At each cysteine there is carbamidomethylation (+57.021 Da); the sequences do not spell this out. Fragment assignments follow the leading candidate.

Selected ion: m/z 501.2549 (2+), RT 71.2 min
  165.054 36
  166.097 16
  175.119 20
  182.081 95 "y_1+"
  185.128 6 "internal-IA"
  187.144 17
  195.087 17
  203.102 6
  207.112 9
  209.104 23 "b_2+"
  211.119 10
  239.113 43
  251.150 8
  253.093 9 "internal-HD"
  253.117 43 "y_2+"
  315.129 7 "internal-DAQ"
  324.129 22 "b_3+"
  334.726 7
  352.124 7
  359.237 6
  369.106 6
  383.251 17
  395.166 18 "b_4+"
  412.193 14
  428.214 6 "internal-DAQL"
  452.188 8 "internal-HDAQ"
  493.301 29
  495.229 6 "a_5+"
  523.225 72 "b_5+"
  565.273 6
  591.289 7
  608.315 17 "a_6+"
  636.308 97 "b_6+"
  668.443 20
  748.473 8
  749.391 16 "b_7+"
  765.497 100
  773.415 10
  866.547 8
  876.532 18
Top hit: AHDAQLIAY [99%]
PTMs: none
Chemical formula: C45H68N12O14
Monoisotopic mass: 1000.4978 Da
Mass error: -2.5 ppm
Share of listed intensity explained: 50%
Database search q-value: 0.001
Organism: Ruegeria pomeroyi
Neutral mass: 1000.495 Da
Termini: one end was not made by the enzyme

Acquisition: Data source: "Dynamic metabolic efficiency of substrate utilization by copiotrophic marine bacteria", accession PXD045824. Organisms in this study: Alteromonas macleodii and Ruegeria pomeroyi DSS-3. Experimental condition: strain: DSS-3; material: cells; medium: acetate. Peptides were generated by digestion with trypsin. Spectra from Orbitrap Fusion.